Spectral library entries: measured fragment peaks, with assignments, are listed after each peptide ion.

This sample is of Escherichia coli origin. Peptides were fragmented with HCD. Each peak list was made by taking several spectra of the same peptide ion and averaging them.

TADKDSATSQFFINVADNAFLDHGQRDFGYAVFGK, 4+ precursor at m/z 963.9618
326.1742 | 23
351.2055 | 45 y3
358.2155 | 30
360.1957 | 21
450.2746 | 17 y4
475.2946 | 59
489.2373 | 59
494.2250 | 24 b10-H2O^2
503.2320 | 26 b10^2
531.2432 | 15 b5
576.7653 | 35 b11^2
650.3008 | 14 b12^2
689.3138 | 23 b7
741.3750 | 41
781.4685 | 36
790.3640 | 26 b8
813.3970 | 15 b15^2
819.4494 | 32
846.4326 | 34 y15-H2O^2
888.4662 | 16 y8
889.9062 | 16
926.5052 | 93
928.9621 | 19 y16^2
929.4674 | 24 y16^2 iso1
939.4446 | 19
987.4470 | 17 b10-H2O
1005.4547 | 62 b10
1021.5043 | 38 y18^2
1079.0197 | 38 y19^2
1114.5413 | 100 y20^2
1152.5204 | 49 b11
1164.0804 | 31 y21^2
1212.5876 | 26 y22-NH3^2
1221.1012 | 70 y22^2
1269.6184 | 17
1277.6370 | 32 y23^2
1299.5967 | 33 b12
1344.6768 | 19 y12
1351.6709 | 28
1481.7408 | 41 y13
Probability: 99%

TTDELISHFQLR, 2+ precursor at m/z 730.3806
101.0710 | 9 imm(Q)
102.0549 | 9 imm(E)
110.0713 | 34 imm(H)
120.0809 | 26 imm(F)
129.1025 | 19
130.0865 | 36
136.0759 | 22
147.1130 | 17
157.0975 | 13
158.0926 | 9 y1-NH3
175.1076 | 26 a2
175.1196 | 43 y1
185.0922 | 24 b2-H2O
199.1807 | 16 internal LI-CO
201.1237 | 9 internal IS
203.1029 | 21 b2
215.1392 | 11
217.0820 | 21 internal TD
225.0989 | 14 internal SH
227.1757 | 10 internal LI
245.0771 | 34 internal DE
288.2033 | 11 y2
300.1193 | 26 b3-H2O
318.1296 | 27 b3
346.1246 | 19 internal TDE
358.1617 | 14 internal DEL
372.1662 | 10 internal SHF
416.2620 | 11 y3
419.1775 | 10 a4
429.1618 | 11 b4-H2O
447.1727 | 29 b4
500.2259 | 9 internal SHFQ
563.3311 | 28 y4
700.3904 | 29 y5
770.3979 | 8 y6-NH3
787.4211 | 100 y6
900.5065 | 66 y7
1013.5908 | 27 y8
1142.6334 | 14 y9
1257.6608 | 26 y10
Probability: 99%

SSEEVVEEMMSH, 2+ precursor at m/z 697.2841
102.0553 | 9 imm(E)
110.0715 | 8 imm(H)
120.0809 | 7
124.5122 | 5
124.5260 | 7
124.5382 | 7
156.0768 | 17 y1
157.0609 | 7 b2-H2O
175.0711 | 7 b2
185.1648 | 92
201.1234 | 13
213.1596 | 100
217.0817 | 6
235.1076 | 7
243.1088 | 15 y2
259.0921 | 11
286.1029 | 12 b3-H2O
301.7910 | 16
304.1137 | 6 b3
326.2435 | 36
374.1487 | 8 y3
425.3116 | 6
433.1563 | 9 b4
578.3139 | 6
579.3168 | 7
739.3464 | 6
740.3464 | 8
743.4058 | 7
763.2756 | 8 y6
853.3898 | 10
854.3901 | 22
862.3418 | 15 y7
961.4144 | 6 y8
966.4759 | 12
967.4747 | 32
968.4756 | 38
1066.5431 | 16
1067.5439 | 22
1179.6300 | 10
1180.6289 | 27
Probability: 99%

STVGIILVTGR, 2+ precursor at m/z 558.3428
84.0449 | 11
84.0813 | 21
86.0969 | 100 imm(L/I)
97.2656 | 8
102.0552 | 11
110.0715 | 17
116.0707 | 10
120.0809 | 20
129.1022 | 24
130.0863 | 10
136.0756 | 21
143.0814 | 11
147.1127 | 14
159.0916 | 8
161.0919 | 15 a2
171.0763 | 17 b2-H2O
173.1283 | 8
175.1188 | 24 y1
189.0867 | 23 b2
199.1803 | 7
212.1029 | 11
215.1384 | 8
221.1281 | 9
226.0817 | 9
229.1182 | 8
270.1447 | 17 b3-H2O
270.1805 | 7 internal VGI
327.1661 | 10 b4-H2O
333.1873 | 11 y3
345.1763 | 14 b4
369.1397 | 7
375.1663 | 11
432.2564 | 20 y4
446.2039 | 10
545.3403 | 31 y5
658.4243 | 46 y6
683.4623 | 11
771.5045 | 7 y7
828.5285 | 29 y8
927.5937 | 7 y9
Probability: 99%